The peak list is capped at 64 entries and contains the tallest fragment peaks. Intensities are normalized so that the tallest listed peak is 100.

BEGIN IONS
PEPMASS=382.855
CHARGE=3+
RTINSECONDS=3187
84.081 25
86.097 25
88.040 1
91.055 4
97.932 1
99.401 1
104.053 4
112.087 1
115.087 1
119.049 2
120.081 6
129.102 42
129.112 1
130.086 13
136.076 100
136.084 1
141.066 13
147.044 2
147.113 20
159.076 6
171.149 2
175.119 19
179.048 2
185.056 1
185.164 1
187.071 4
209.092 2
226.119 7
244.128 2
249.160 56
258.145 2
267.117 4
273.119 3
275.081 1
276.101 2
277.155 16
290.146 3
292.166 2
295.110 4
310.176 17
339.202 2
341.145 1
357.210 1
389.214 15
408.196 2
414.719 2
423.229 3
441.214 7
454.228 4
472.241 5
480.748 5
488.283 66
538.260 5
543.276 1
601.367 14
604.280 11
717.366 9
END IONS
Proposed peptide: ADDKLYMYK (99%)
Chemical formula: C52H79N11O16S; Calculated mass: 1145.5427 Da; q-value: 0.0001; From protein: Calreticulin (NEMVEDRAFT_v1g61368, A7RK57); Species: Nematostella vectensis; Measured neutral mass: 1145.543 Da
Fragment ions: 136.076 -> imm(Y), 249.160 -> int. LY-CO, 129.102 -> y1-H2O, 86.097 -> imm(L/I), 84.081 -> imm(K-NH3), 147.113 -> y1, 310.176 -> y2, 277.155 -> int. LY, 130.086 -> y1-NH3, 604.280 -> y4, 717.366 -> y5, 441.214 -> y3, 159.076 -> a2, 538.260 -> y8 2+, 472.241 -> int. DDKL, 480.748 -> y7 2+, 104.053 -> imm(M), 295.110 -> int. YM, 267.117 -> int. YM-CO, 187.071 -> b2, 423.229 -> y6 2+, 408.196 -> int. LYM, 414.719 -> y6-NH3 2+, 292.166 -> y2-H2O, 244.128 -> int. DK, 88.040 -> imm(D), 543.276 -> b5, 357.210 -> int. DKL

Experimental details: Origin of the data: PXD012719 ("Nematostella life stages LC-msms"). organism=Nematostella vectensis. Enzyme: trypsin. Tandem mass spectra were obtained on Q Exactive by means of HCD fragmentation.